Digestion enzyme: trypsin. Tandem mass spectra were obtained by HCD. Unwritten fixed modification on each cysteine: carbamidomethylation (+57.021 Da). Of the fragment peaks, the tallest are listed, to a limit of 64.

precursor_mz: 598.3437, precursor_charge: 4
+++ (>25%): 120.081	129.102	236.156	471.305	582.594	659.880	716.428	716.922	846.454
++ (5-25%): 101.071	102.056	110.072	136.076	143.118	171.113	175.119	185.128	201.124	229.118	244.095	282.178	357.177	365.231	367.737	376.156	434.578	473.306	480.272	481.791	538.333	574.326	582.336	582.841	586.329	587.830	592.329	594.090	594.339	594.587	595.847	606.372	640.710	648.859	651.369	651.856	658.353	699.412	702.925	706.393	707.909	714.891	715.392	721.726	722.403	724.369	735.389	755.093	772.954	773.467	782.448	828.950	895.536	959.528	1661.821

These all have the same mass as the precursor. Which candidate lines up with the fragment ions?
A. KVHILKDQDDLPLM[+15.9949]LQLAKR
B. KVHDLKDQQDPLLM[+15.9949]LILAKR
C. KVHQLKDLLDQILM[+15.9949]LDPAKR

Choice C, KVHQLKDLLDQILM[+15.9949]LDPAKR. Tally of matched b and y ions: 5 for A, 3 for B and 21 for C.

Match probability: 0.99
Peak assignments:
Imm-Q	101.071
Imm-H	110.072
y(1)	175.119
internal-DL-CO	201.124
internal-DL	229.118
y(4)++	236.156
internal-DQ	244.095
internal-LDQ	357.177
b(3)	365.231
b(6)++	367.737
internal-M[+15.9949]LD	376.156
y(4)	471.305
y(8)++	480.272
b(8)++	481.791
b(9)++	538.333
y(5)	586.329
y(10)-NH3++	592.329
precursor-NH3++++	594.090
precursor-NH3++++ iso1	594.339
precursor-NH3++++ iso2	594.587
b(10)++	595.847
b(5)	606.372
b(11)-NH3++	651.369
y(11)++	658.353
b(11)++	659.880
y(6)	699.412
y(12)-NH3++	706.393
b(12)-NH3++	707.909
y(12)++	714.891
y(12)++ iso1	715.392
b(12)++	716.428
y(18)+++	721.726
b(13)++	772.954
y(7)-CH4SO	782.448
y(14)++	828.950
y(7)	846.454
y(8)-CH4SO	895.536
y(8)	959.528